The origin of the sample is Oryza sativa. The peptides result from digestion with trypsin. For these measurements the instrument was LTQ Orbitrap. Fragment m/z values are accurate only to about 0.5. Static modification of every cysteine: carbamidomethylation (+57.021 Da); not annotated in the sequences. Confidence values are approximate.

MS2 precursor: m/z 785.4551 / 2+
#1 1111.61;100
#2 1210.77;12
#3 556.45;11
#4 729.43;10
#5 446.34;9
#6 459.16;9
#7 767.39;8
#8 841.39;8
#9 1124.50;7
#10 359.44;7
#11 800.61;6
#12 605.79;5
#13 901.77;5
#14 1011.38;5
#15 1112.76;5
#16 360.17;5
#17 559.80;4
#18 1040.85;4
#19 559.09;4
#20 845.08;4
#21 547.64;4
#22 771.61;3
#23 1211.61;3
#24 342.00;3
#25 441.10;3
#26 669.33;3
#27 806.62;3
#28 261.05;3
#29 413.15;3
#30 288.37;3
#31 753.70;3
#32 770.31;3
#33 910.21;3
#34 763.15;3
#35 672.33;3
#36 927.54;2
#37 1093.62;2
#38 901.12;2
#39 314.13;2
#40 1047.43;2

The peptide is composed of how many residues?
Residue count: 15.

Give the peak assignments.
m/z 261.05: b2
m/z 288.37: y2
m/z 360.17: b3
m/z 441.10: b4-18
m/z 446.34: y4
m/z 459.16: b4
m/z 556.45: b5 or y11(2+)
m/z 669.33: b6
m/z 672.33: y6
m/z 729.43: y7
m/z 770.31: b7
m/z 800.61: y8
m/z 841.39: b8
m/z 1011.38: b10
m/z 1093.62: y11-18
m/z 1111.61: y11
m/z 1112.76: y11 13C
m/z 1124.50: b11
m/z 1210.77: y12

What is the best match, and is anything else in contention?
{"EMVVPLTAGILSALR": "very strong, 99%"}

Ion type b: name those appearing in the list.
b2, b3, b4, b6, b7, b8, b10 and b11.